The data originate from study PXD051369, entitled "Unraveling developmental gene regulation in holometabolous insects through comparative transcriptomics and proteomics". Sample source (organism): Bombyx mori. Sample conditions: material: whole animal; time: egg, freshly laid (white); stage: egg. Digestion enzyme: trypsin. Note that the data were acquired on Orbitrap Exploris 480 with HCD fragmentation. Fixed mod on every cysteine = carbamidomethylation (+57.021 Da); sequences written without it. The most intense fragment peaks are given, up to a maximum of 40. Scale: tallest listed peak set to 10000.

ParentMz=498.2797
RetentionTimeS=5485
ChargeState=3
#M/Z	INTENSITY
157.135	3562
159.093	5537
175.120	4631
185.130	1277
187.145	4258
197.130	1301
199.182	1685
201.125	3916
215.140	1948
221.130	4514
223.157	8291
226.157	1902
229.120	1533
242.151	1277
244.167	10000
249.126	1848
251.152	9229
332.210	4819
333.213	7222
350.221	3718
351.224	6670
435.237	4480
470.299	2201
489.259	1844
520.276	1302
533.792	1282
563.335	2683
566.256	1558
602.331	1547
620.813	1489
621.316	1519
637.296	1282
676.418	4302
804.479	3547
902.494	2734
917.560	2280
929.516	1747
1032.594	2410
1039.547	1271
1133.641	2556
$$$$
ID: LAELHDAVLTWPK
Estimated confidence: 90%
Formula: C70H109N17O19
Calculated monoisotopic mass: 1491.8086 Da
Precursor mass error: +5.8 ppm
Explained intensity: 19%
Bond coverage: 4 of 12
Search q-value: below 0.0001
Observed mass: 1491.817 Da
Order not fixed by the main ion series: L1-A2, E3-L4, D6-W11, P12-K13
Fragment ions: 157.135 a2 | 159.093 imm. W | 185.130 b2 | 226.157 y2-H2O | 244.167 y2 | 533.792 y9++ | 929.516 y8